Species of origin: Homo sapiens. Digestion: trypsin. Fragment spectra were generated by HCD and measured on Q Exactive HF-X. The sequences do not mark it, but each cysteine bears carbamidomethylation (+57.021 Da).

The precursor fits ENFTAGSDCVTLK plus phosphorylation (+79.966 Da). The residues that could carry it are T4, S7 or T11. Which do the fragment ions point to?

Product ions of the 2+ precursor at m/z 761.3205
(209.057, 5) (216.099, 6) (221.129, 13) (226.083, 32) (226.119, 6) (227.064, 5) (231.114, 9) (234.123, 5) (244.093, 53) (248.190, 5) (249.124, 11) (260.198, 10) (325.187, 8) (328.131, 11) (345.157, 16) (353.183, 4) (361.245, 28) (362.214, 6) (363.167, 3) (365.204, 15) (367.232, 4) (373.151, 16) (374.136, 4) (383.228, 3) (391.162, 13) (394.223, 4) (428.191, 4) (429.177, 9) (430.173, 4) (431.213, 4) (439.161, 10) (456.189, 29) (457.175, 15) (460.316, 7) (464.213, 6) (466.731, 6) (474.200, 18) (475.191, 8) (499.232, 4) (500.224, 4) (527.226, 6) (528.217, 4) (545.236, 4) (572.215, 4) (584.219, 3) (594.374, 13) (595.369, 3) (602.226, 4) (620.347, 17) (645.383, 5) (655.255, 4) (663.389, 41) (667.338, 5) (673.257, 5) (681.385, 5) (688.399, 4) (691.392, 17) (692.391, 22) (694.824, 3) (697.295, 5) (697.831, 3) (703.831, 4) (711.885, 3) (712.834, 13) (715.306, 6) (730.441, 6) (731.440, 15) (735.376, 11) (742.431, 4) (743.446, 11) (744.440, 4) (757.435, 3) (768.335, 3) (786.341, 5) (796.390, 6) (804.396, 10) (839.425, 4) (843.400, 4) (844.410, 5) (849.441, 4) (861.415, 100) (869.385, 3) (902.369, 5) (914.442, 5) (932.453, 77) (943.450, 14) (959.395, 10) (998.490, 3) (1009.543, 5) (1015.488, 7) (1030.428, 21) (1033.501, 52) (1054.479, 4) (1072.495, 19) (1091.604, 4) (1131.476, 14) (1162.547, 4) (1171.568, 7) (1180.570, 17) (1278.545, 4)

Site = S7; peptide = ENFTAGS[Phospho]DCVTLK. Looking at y7 at 902.369, y8 at 959.395 and y9 at 1030.428, the match is with S7, not with T4. With the modification on S7 there is a fit to y3 at 361.245, y5 at 620.347 and y6 at 735.376; with it on T11 there is not.

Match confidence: very strong
Marked peaks:
- 260.198: y2
- 361.245: y3
- 460.316: y4
- 620.347: y5
- 735.376: y6
- 902.369: y7
- 959.395: y8
- 1030.428: y9
- 1131.476: y10
- 1278.545: y11
- 244.093: b2
- 391.162: b3
- 804.396: y7-H3PO4
- 861.415: y8-H3PO4
- 431.213: y8-H3PO4 2+
- 932.453: y9-H3PO4
- 466.731: y9-H3PO4 2+
- 1033.501: y10-H3PO4
- 1180.570: y11-H3PO4
- 226.083: b2-H2O
- 227.064: b2-NH3
- 373.151: b3-H2O
- 374.136: b3-NH3
- 474.200: b4-H2O
- 545.236: b5-H2O
- 216.099: a2
- 363.167: a3
- 221.129: internal FT-CO
- 231.114: internal FT-H2O
- 249.124: internal FT